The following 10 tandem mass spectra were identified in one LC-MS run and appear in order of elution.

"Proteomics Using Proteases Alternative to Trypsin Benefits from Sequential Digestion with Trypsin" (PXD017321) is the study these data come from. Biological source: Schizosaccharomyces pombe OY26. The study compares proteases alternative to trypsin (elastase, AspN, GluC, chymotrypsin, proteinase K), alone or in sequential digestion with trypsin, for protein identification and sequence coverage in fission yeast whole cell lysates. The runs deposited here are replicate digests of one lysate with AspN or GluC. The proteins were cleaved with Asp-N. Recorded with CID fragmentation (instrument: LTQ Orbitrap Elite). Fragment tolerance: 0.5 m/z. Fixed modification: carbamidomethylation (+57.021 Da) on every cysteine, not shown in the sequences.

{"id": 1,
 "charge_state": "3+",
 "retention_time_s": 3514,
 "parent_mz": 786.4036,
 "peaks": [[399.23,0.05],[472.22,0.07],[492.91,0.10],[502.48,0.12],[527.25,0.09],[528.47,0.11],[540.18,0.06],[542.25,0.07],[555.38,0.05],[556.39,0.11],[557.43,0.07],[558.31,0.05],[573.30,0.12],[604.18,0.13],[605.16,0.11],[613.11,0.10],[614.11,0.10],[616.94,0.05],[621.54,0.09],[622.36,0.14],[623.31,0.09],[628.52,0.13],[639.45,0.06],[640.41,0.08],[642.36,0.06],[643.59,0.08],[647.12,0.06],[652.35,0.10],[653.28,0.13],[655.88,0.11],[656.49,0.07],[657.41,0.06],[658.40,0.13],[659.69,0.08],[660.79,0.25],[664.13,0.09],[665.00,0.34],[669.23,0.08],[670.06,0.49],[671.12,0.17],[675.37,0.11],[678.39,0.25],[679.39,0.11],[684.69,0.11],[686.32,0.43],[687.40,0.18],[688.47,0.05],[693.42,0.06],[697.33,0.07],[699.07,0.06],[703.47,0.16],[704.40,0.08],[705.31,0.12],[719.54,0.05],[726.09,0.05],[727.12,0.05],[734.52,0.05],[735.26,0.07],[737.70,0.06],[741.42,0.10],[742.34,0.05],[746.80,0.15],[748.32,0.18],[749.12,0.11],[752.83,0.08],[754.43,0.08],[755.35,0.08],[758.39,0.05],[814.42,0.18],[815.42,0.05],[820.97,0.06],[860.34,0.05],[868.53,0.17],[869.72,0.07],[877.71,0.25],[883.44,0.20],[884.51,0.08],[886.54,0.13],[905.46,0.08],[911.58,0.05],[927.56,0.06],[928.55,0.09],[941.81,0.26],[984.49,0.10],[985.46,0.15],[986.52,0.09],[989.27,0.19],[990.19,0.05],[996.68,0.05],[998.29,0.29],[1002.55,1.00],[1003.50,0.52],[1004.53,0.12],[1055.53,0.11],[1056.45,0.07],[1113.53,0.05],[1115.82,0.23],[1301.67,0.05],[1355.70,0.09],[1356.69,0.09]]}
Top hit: DEARTLKNQGELPETAKINET [99%]
PTMs: none | Molecular formula: C98H165N29O38 | Calculated mass: 2356.1870 Da | Explained intensity: 43% | Protein match: Eukaryotic translation initiation factor 1A (tif11, P55877) | Precursor neutral mass: 2356.189 Da
Assigned peaks:
1002.55  y9
1003.50  y9 isotope
686.32  b6
998.29  b18^2+
941.81  b17^2+
678.39  b12^2+
877.71  b16^2+
687.40  b6 isotope
814.42  b7
748.32  y20^3+
868.53  b16-18^2+
985.46  y9-17
604.18  y5
658.40  y6-17 or a6
573.30  b5
705.31  y19^3+
675.37  y6
1055.53  b19^2+
984.49  y9-18
1355.70  b12
1356.69  b12 isotope
986.52  y9-17 isotope
928.55  b8
905.46  y8
472.22  b4
815.42  b7 isotope
758.39  y7-18
1113.53  b10
1301.67  y12

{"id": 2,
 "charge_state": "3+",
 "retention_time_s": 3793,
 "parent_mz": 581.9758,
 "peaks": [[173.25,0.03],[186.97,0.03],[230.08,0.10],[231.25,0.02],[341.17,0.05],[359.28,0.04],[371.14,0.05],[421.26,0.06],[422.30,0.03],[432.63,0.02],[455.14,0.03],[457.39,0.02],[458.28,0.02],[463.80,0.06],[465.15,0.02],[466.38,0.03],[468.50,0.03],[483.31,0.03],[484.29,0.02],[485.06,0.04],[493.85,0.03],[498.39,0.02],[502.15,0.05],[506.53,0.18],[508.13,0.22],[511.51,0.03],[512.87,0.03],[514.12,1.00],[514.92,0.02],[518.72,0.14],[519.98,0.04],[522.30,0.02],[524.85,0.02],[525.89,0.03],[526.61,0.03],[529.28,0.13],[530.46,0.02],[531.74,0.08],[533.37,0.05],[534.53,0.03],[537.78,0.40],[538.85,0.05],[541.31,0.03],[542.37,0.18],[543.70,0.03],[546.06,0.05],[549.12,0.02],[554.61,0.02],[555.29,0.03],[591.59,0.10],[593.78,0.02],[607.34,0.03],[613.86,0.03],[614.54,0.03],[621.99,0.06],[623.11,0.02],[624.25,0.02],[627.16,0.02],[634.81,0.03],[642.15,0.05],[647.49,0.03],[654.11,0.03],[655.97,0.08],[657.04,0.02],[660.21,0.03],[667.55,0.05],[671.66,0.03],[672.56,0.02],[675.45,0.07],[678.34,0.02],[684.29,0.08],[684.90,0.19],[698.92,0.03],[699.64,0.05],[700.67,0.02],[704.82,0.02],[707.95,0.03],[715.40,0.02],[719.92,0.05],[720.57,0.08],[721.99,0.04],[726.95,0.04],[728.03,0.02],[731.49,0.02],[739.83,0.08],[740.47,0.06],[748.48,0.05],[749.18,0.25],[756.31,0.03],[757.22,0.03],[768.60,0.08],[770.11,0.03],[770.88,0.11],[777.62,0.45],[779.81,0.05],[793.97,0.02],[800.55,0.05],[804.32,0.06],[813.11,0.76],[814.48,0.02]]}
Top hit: DAPSLKKADTGIAVEGAT [99%]
PTMs: none | Molecular formula: C74H126N20O28 | Calculated mass: 1742.9050 Da | Explained intensity: 48% | Protein match: Plasma membrane ATPase 1 (pma1, P09627) | Precursor neutral mass: 1742.906 Da
Assigned peaks:
514.12  b10^2+
813.11  b17^2+
777.62  b16^2+
537.78  y17-18^3+
749.18  b15^2+
518.72  b16^3+
529.28  y6-18
770.88  y16-17^2+ or y16-18^2+
230.08  y3-18
768.60  b16-18^2+
740.47  b7
371.14  b4
530.46  y6-18 isotope

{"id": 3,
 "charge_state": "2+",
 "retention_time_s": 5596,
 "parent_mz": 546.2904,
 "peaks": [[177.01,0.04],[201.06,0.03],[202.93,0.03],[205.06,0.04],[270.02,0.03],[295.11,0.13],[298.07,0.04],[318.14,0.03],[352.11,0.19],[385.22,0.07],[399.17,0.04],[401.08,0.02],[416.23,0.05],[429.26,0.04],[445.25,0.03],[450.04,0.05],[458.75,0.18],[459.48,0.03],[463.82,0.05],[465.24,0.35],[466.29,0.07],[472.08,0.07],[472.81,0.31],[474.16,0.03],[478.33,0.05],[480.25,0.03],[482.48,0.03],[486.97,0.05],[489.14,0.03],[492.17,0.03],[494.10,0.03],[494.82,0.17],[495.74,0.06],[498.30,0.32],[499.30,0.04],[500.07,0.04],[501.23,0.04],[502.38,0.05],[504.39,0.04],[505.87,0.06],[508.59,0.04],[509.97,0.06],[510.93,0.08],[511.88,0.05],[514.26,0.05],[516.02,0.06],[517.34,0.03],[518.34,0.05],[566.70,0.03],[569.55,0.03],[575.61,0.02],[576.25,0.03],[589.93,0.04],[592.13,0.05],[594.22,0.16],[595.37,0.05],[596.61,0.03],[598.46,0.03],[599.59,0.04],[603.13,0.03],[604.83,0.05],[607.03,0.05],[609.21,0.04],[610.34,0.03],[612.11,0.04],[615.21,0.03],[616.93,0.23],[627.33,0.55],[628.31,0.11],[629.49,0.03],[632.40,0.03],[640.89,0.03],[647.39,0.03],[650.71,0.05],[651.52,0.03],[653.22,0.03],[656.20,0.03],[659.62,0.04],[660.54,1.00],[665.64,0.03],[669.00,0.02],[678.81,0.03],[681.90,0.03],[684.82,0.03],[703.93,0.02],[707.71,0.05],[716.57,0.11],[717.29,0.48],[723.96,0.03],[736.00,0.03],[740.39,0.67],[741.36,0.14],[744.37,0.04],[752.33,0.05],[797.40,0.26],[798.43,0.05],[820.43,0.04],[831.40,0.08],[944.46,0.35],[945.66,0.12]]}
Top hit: DRILEIGFE [99%]
PTMs: none | Molecular formula: C49H78N12O16 | Calculated mass: 1090.5659 Da | Explained intensity: 43% | Protein match: ATP-dependent RNA helicase has1 (has1, Q09916) | Precursor neutral mass: 1090.566 Da
Assigned peaks:
740.39  b6
627.33  b5
465.24  y4
944.46  b8
498.30  b4
472.81  b8^2+
797.40  b7
352.11  y3
594.22  y5
741.36  b6 isotope
295.11  y2
628.31  b5 isotope
466.29  y4 isotope
385.22  b3
595.37  y5 isotope
798.43  b7 isotope
499.30  b4 isotope
820.43  y7
576.25  y5-18
480.25  b4-18

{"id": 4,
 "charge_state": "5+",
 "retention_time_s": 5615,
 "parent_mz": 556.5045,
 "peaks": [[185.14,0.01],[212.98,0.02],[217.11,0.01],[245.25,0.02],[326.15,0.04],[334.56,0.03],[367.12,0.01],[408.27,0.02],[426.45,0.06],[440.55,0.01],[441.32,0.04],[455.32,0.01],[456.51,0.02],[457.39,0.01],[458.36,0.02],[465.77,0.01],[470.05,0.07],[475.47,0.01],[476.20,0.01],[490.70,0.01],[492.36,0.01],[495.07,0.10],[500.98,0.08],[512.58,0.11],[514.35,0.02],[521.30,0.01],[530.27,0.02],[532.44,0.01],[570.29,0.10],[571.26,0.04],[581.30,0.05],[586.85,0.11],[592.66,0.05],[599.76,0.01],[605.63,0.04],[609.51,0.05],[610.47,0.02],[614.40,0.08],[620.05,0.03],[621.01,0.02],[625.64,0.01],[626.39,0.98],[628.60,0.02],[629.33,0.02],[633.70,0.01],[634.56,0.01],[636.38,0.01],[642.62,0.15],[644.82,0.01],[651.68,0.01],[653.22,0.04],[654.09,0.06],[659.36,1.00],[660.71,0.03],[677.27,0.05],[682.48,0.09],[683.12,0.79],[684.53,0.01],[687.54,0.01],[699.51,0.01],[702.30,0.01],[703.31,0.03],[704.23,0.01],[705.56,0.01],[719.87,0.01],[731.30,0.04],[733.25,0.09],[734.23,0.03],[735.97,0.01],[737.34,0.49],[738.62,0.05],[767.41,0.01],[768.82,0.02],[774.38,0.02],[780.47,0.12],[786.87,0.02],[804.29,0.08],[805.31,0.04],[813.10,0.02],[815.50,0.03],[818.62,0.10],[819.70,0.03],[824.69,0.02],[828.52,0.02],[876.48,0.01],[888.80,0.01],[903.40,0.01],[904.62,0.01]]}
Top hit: DPIDEYAVTQLKEFEGKKLVNITK [99%]
PTMs: none | Molecular formula: C126H204N30O40 | Calculated mass: 2777.4851 Da | Explained intensity: 65% | Protein match: Heat shock protein 90 homolog (swo1, P41887) | Precursor neutral mass: 2777.486 Da
Assigned peaks:
659.36  y17^3+
626.39  y16^3+
683.12  y18^3+
737.34  y19^3+
780.47  y20^3+
570.29  b5
818.62  y21^3+
733.25  b6
804.29  b7
805.31  b7 isotope
571.26  b5 isotope
326.15  b3
441.32  b4
734.23  b6 isotope
703.31  y12^2+
815.50  y7

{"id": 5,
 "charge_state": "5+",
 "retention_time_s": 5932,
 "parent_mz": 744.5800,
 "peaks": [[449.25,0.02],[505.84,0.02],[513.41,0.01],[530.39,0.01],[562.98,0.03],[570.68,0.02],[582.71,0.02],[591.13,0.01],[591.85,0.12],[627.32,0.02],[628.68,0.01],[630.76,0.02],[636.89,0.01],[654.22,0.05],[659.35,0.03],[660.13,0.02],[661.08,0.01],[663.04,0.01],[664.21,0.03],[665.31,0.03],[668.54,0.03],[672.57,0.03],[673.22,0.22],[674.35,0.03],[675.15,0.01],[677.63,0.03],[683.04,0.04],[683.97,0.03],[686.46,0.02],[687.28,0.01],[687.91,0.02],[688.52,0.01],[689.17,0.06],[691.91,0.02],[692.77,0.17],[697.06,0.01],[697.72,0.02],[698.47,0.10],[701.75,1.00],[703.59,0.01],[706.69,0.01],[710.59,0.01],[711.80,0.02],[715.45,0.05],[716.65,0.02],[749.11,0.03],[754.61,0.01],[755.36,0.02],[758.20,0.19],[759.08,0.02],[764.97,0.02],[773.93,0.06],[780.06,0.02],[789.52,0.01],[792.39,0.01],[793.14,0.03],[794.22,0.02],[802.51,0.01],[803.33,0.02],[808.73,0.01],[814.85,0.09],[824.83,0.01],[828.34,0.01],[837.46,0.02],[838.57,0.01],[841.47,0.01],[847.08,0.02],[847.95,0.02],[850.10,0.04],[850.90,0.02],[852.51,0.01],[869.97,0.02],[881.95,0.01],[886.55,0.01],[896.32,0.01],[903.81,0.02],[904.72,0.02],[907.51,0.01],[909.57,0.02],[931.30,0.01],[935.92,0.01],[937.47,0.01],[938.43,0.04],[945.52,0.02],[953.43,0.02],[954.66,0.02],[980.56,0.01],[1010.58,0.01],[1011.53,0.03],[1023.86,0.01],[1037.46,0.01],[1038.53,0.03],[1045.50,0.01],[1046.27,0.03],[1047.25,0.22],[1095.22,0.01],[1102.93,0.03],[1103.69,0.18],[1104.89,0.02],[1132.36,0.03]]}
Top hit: DWPREKLVDYFKNDTLAIIGYGSQGHGQGLNAR [99%]
PTMs: none | Molecular formula: C166H252N48O50 | Calculated mass: 3717.8652 Da | Explained intensity: 41% | Protein match: Probable ketol-acid reductoisomerase, mitochondrial (ilv5, P78827) | Precursor neutral mass: 3717.864 Da
Assigned peaks:
701.75  y14^2+
673.22  y13^2+
758.20  y15^2+
698.47  y7-17 or b17^3+
814.85  y16^2+
715.45  y7
850.10  y17^2+
909.57  y9

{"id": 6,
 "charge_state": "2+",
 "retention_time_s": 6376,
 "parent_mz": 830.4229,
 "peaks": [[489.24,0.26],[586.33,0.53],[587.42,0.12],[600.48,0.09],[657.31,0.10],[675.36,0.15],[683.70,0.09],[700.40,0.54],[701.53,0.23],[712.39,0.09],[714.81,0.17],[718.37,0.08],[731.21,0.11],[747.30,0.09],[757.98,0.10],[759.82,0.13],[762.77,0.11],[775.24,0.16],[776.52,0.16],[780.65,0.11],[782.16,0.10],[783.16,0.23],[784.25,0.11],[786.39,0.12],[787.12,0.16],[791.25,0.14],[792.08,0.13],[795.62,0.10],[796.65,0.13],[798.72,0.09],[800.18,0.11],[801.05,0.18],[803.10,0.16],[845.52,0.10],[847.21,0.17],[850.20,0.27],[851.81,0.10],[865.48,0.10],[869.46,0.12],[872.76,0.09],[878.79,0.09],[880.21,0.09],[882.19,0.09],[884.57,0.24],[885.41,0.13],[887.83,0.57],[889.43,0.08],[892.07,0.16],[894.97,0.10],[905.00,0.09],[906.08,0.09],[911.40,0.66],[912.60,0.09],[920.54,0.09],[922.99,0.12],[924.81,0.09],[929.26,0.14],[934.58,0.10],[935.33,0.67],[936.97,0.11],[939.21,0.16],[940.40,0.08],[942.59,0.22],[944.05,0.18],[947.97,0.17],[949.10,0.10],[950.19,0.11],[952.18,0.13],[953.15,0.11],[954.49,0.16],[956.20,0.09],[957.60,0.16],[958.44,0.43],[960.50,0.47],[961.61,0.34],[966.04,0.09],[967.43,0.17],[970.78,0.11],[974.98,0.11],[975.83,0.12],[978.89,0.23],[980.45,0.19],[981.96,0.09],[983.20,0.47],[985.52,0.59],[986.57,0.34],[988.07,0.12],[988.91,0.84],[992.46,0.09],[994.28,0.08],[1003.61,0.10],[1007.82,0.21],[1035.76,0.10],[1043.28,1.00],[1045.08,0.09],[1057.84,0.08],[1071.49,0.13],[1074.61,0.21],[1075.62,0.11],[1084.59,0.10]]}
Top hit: DSLM[Oxidation]LVTALNPHIGY [99%]
PTMs: oxidation on M4 | Molecular formula: C74H118N18O23S | Calculated mass: 1658.8338 Da | Explained intensity: 24% | Protein match: Fumarate hydratase, mitochondrial (fum1, O94552) | Precursor neutral mass: 1658.831 Da
Assigned peaks:
985.52  y9
700.40  y6
586.33  y5
960.50  b9
961.61  b9 isotope
986.57  y9 isotope
489.24  y4
884.57  y8
701.53  y6 isotope
1074.61  b10
675.36  b6
885.41  y8 isotope
587.42  y5 isotope
1075.62  b10 isotope
657.31  b6-18
1084.59  y10

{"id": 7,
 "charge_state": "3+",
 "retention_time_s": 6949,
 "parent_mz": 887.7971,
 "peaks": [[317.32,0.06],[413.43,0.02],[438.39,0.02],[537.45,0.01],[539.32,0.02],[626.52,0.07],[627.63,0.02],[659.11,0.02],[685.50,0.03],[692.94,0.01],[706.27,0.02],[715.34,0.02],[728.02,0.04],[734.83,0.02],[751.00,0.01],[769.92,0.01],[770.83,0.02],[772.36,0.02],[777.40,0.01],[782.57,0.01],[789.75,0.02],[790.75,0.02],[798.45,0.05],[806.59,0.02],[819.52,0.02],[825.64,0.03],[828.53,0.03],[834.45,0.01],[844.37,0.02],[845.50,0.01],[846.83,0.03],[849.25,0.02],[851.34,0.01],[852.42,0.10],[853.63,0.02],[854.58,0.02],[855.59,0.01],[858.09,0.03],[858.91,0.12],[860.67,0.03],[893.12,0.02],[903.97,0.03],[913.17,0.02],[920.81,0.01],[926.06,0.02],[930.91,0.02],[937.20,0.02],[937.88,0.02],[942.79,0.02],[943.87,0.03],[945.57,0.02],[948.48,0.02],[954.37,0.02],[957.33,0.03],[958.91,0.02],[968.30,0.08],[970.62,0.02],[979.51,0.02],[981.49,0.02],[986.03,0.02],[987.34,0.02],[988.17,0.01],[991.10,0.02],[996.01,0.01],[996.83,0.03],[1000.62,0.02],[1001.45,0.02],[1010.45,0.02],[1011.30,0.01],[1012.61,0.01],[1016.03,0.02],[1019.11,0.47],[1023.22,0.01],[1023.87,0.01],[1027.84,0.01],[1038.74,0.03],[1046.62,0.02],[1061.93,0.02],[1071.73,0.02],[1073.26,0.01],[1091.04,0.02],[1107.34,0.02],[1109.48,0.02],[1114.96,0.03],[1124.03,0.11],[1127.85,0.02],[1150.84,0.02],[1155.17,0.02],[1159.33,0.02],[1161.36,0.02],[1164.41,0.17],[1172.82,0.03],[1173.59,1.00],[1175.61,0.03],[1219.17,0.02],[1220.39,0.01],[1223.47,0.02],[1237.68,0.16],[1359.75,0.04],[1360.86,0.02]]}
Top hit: DQEAYVKLVEALCAESQTPLVKVA [99%]
PTMs: only the fixed ones | Molecular formula: C117H193N29O39S | Calculated mass: 2660.3731 Da | Explained intensity: 17% | Protein match: Small ribosomal subunit protein eS12B (rps1202, O74322) | Precursor neutral mass: 2660.369 Da
Assigned peaks:
1164.41  b21-18^2+
1124.03  b20^2+
968.30  b17^2+
626.52  y6
317.32  y3
1359.75  b12
1175.61  b10
860.67  b15^2+
903.97  b16^2+
858.09  y16^2+
627.63  y6 isotope
1360.86  b12 isotope

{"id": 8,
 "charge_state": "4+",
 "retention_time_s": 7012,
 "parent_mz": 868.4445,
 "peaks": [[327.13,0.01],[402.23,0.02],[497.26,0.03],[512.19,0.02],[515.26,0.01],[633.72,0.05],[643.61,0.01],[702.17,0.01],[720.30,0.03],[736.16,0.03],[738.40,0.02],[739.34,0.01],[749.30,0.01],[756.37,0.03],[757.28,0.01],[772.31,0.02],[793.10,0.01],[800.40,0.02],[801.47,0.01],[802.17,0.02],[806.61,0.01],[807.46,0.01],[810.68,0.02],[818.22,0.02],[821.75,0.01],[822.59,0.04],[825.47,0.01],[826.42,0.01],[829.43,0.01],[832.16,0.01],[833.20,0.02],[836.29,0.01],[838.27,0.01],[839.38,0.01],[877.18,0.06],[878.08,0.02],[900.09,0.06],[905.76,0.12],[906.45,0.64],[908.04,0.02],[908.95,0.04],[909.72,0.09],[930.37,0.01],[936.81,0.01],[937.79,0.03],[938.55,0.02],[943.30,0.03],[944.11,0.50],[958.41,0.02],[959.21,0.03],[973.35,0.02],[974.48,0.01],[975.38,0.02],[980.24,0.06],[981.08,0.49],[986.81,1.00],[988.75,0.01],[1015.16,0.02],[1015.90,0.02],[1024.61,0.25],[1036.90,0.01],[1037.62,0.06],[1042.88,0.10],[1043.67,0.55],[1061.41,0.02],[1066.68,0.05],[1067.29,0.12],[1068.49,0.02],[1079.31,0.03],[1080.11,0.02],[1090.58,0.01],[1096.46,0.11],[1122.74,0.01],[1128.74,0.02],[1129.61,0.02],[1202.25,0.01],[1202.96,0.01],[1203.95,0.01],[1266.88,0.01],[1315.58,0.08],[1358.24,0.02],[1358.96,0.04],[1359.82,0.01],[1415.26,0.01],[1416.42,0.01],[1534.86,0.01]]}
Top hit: DASAGIQLSPQFVKLVSWYDNEWGYSRRVV [90%]
PTMs: none | Molecular formula: C159H236N42O46 | Calculated mass: 3469.7419 Da | Explained intensity: 8% | Protein match: Glyceraldehyde-3-phosphate dehydrogenase 1 (tdh1, P78958) | Precursor neutral mass: 3469.749 Da
Assigned peaks:
905.76  y22^3+
1042.88  y26^3+
1066.68  y27^3+
908.95  y14^2+
756.37  b8
497.26  b6-18
1079.31  y17^2+
1015.16  y16^2+
772.31  y12^2+
1128.74  y18^2+
757.28  b8 isotope

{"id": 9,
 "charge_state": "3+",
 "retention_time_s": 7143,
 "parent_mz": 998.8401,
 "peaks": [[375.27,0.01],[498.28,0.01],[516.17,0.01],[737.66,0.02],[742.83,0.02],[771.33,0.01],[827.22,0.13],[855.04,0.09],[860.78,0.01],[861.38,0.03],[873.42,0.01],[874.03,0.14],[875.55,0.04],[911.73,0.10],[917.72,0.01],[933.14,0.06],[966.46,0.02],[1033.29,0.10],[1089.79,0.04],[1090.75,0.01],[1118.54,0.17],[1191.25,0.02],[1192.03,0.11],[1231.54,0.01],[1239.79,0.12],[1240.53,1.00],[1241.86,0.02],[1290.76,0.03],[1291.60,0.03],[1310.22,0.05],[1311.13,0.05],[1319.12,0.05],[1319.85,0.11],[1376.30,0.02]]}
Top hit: DELGTPFGLTVDFETLQNETITLRER [90%]
PTMs: none | Molecular formula: C131H208N34O46 | Calculated mass: 2993.4982 Da | Explained intensity: 80% | Protein match: Putative glycine--tRNA ligase (grs1, Q10179) | Precursor neutral mass: 2993.498 Da
Assigned peaks:
1240.53  y21^2+
1118.54  y19^2+
874.03  y23-18^3+
827.22  y21^3+
1192.03  y20^2+
1033.29  y17^2+
911.73  y24-18^3+
855.04  y22-18^3+
933.14  y15^2+
1310.22  y23-18^2+
1319.12  y23^2+
875.55  y14^2+
1089.79  y18^2+
1290.76  y22^2+
737.66  y12^2+

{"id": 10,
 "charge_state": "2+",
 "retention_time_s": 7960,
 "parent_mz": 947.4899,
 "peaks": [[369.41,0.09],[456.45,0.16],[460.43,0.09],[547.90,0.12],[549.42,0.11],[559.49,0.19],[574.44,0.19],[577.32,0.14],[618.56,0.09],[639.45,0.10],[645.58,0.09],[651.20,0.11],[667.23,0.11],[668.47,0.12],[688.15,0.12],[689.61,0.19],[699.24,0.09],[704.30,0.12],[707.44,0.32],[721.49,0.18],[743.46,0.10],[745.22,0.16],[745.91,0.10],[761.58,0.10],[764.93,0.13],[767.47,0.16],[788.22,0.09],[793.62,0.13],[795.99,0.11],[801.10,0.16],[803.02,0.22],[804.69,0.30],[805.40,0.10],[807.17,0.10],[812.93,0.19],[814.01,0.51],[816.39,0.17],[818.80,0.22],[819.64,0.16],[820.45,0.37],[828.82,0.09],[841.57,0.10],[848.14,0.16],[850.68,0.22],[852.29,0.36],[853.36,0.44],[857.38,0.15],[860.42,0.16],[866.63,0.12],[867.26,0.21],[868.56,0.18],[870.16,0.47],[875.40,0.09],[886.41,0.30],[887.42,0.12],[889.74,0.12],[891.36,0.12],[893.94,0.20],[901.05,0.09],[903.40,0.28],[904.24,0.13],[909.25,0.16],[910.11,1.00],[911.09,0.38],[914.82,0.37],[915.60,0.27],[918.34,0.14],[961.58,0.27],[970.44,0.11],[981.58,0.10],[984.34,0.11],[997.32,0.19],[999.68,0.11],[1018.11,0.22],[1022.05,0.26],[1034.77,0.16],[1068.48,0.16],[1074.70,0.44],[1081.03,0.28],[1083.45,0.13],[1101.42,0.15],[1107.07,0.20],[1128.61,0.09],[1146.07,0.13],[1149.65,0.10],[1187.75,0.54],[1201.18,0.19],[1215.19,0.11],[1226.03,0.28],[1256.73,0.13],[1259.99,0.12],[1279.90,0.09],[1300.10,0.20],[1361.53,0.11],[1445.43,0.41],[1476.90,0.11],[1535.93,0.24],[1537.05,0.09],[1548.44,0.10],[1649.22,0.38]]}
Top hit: DSVEYIIITDSEGILGIG [90%]
PTMs: none | Molecular formula: C84H136N18O31 | Calculated mass: 1892.9619 Da | Explained intensity: 14% | Protein match: NAD-dependent malic enzyme (mae2, P40375) | Precursor neutral mass: 1892.965 Da
Assigned peaks:
1187.75  y12
1074.70  y11
820.45  b7
707.44  b6
961.58  y10
1535.93  b14
860.42  y9
1034.77  b9
1149.65  b10
1537.05  b14 isotope